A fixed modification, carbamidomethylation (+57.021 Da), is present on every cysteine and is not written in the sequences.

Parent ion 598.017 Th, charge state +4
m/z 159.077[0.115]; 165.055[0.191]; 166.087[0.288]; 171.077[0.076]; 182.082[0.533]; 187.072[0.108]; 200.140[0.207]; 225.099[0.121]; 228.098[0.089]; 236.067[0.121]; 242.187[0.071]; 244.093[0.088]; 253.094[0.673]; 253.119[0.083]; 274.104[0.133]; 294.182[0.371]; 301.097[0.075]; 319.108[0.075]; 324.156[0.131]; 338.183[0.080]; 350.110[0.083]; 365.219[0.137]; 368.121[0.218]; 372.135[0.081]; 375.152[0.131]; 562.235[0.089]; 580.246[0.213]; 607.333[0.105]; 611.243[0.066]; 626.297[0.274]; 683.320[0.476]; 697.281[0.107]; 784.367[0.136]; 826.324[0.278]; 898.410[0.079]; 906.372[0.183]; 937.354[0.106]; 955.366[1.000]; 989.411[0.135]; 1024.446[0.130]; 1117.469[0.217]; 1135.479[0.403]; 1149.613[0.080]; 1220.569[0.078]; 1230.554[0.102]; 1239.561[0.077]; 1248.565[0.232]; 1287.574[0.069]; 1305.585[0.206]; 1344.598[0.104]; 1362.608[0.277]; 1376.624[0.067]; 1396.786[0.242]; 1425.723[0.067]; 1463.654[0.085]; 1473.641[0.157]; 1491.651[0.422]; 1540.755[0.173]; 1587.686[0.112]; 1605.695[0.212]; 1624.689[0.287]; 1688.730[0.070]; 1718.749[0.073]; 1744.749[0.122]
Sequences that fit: {"DHDKDGTHTQLGGENTGCTAKF": 0.99}
Modified residues: only the fixed ones | Theoretical neutral mass: 2388.0401 Da | Backbone bonds with an ion: 15 of 21 | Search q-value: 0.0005 | Source protein: L-type lectin-like domain-containing protein (ile-2, Q22170) | Location: 179-200 | Stretches of unproven order: D1-H2, K4-D5, G6-H8, T9-Q10, C18-T19
Peak annotations: 159.077 -> int(GT), 166.087 -> y1, 187.072 -> int(GE), 200.140 -> int(AK), 225.099 -> a2, 244.093 -> int(EN), 253.094 -> b2, 274.104 -> int(DGT), 294.182 -> y2, 301.097 -> int(TGC-H2O), 319.108 -> int(TGC), 350.110 -> b3-H2O, 365.219 -> y3, 368.121 -> b3, 611.243 -> b5, 626.297 -> y5, 683.320 -> y6, 784.367 -> y7, 898.410 -> y8, 906.372 -> b8, 989.411 -> b9-H2O, 1117.469 -> b10-H2O, 1135.479 -> b10, 1220.569 -> a11, 1230.554 -> b11-H2O, 1248.565 -> b11, 1287.574 -> b12-H2O, 1305.585 -> b12, 1344.598 -> b13-H2O, 1362.608 -> b13, 1463.654 -> a14, 1473.641 -> b14-H2O, 1491.651 -> b14, 1587.686 -> b15-H2O, 1605.695 -> b15, 1688.730 -> b16-H2O

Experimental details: The origin of the sample is Caenorhabditis elegans. Conditions of this sample: strain: syp-4::ha(ie29); gfp::cosa-1(meIs8); genotype: HA-tagged SYP-4, GFP-tagged COSA-1; material: meiotic nuclei from germline; time: young adult (48 hours after L1); medium: peptone-enriched nematode growth medium with E. coli OP50; treatment: bait: anti-HA antibody (SYP-4::HA); extract: anti-HA immunoprecipitation, in-gel digestion. Proteolysis: chymotrypsin.